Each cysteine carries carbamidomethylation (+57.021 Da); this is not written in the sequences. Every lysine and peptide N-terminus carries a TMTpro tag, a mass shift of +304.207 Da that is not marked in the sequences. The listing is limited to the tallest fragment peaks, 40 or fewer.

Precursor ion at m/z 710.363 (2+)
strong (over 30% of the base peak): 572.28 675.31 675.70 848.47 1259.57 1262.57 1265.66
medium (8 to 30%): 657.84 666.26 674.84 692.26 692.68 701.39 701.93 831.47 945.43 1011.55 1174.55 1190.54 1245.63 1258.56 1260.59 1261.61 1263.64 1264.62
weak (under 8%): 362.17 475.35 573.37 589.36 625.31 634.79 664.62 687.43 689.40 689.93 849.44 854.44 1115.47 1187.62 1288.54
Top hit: GLNGSDYYAR
Confidence: 99%
Mods: only the fixed ones | Molecular formula: C56[13C]7H95N15[15N]2O20 | Theoretical neutral mass: 1418.7115 Da | Share of listed intensity explained: 37% | Cleavages seen: 8 of 9 | Stretches of unproven order: G4-S5
Peaks accounted for: 362.17 (b1) | 475.35 (b2) | 572.28 (y4) | 573.37 (y4+i) | 589.36 (b3) | 687.43 (y5) | 701.39 (parent-H2O^2) | 831.47 (y7 or b6-NH3) | 848.47 (b6) | 849.44 (b6+i) | 945.43 (y8) | 1011.55 (b7) | 1174.55 (b8) | 1245.63 (b9)

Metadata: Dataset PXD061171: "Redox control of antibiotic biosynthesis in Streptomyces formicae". Source species: Streptomyces formicae. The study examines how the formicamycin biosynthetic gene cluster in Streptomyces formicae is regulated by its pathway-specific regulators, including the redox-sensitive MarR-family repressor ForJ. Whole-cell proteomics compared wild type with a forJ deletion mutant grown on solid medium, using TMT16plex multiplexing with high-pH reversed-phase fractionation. Experimental condition: material: whole-cell biomass; medium: SFM agar; time: 5 days growth. Cleaved with trypsin. Instrument and fragmentation method: Orbitrap Eclipse, CID. Fragments were measured at unit resolution, so match them within 0.5 m/z.